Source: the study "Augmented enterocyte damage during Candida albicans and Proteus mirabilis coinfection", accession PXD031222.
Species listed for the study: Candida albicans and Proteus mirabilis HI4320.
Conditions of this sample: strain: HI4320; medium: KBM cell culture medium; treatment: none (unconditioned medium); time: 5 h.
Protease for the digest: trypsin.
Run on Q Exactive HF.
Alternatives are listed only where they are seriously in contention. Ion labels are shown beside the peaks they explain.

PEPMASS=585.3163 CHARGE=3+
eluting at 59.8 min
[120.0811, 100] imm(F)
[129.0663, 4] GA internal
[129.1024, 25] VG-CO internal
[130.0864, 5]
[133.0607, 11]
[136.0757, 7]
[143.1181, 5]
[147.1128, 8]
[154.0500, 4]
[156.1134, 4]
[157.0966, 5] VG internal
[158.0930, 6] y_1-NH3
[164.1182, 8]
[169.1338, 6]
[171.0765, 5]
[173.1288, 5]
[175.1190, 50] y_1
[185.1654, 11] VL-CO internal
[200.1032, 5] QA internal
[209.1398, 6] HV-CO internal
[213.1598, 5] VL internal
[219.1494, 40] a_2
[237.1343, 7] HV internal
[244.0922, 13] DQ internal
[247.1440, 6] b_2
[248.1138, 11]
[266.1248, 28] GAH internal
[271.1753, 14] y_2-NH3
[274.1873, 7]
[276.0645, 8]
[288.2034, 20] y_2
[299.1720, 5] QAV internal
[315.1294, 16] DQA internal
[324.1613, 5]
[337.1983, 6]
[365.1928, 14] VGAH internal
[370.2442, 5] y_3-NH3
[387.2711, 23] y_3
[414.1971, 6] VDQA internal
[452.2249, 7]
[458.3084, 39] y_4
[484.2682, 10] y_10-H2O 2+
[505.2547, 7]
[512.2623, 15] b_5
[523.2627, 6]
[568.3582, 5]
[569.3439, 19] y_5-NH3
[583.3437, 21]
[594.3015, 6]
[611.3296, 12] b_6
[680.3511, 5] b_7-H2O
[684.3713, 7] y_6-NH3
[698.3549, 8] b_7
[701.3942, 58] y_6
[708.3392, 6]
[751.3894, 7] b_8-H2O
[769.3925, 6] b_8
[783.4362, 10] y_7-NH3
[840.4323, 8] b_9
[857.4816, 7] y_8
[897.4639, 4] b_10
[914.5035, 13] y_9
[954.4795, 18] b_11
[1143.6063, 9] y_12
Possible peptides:
#1 FVGAHVSAAGGVDQAVLR, almost certain, 99%
Mods: none | Theoretical neutral mass: 1752.9271 Da | Intensity explained: 81% | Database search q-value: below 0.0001 | Protein match: Probable endonuclease 4 (nfo, B4ETA5) | Residues: 3-20 | Species: Proteus mirabilis | Neutral mass: 1752.927 Da